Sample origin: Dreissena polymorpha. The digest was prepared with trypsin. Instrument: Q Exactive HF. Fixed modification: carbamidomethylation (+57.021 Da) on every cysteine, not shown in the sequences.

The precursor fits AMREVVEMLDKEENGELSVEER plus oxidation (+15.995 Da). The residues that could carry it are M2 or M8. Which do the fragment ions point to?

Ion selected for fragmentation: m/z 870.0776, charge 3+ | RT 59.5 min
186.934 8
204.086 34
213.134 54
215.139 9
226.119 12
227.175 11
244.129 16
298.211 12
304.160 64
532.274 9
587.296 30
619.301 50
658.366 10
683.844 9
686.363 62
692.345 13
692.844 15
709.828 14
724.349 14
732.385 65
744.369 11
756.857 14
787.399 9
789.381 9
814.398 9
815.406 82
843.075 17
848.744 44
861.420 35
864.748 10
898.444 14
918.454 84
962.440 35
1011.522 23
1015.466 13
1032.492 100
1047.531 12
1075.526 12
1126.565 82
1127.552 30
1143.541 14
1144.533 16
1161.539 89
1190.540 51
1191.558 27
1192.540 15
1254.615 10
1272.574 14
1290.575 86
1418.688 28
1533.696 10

The modified site is M8, giving AMREVVEM[+15.9949]LDKEENGELSVEER. The site that agrees with b5 at 587.296, b6 at 686.363 and b7 at 815.406 is M8 and not M2.

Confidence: 0.99
Labelled peaks: {"internal DK": 244.129, "y2": 304.160, "y4": 532.274, "b5": 587.296, "y5": 619.301, "a6": 658.366, "b6": 686.363, "b12²⁺": 724.349, "y6": 732.385, "b7": 815.406, "p-CH4SO³⁺": 848.744, "y7": 861.420, "b8-CH4SO": 898.444, "y8": 918.454, "b8": 962.440, "b9-CH4SO": 1011.522, "y9-NH3": 1015.466, "y9": 1032.492, "a9": 1047.531, "b9": 1075.526, "y10": 1161.539, "b10": 1190.540, "y11-H2O": 1272.574, "y11": 1290.575, "y12": 1418.688, "y13": 1533.696}